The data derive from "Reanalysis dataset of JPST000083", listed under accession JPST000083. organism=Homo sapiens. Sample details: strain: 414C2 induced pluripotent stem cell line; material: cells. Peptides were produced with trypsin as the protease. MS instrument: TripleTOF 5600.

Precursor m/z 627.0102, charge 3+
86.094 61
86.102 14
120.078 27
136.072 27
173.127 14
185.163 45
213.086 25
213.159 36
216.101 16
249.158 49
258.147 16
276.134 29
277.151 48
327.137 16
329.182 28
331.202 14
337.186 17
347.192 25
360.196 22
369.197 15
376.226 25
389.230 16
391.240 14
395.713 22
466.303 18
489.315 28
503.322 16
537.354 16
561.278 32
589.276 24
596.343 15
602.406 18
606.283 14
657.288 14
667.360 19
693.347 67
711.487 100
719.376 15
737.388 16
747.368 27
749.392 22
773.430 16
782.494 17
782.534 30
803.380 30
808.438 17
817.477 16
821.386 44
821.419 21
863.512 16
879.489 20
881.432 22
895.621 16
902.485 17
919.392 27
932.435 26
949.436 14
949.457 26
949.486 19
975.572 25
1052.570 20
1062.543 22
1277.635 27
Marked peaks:
* 347.192 = y(3)
* 606.283 = y(5)
* 821.386 = y(7)
* 949.436 = y(8)
* 1062.543 = y(9)
* 1277.635 = y(11)
* 213.159 = b(2)
* 376.226 = b(3)
* 489.315 = b(4)
* 817.477 = b(7)
* 258.147 = y(2)-18
* 329.182 = y(3)-18
* 589.276 = y(5)-17
* 803.380 = y(7)-18
* 185.163 = a(2)
* 503.322 = internal-LYLL
* 86.094 = immonium L/I
Best candidate: VLYLLSQLQQSQMAEK
Match confidence: firm
Could also be: -
Mods: none
Molecular formula: C83H139N21O26S
Share of listed intensity explained: 30%
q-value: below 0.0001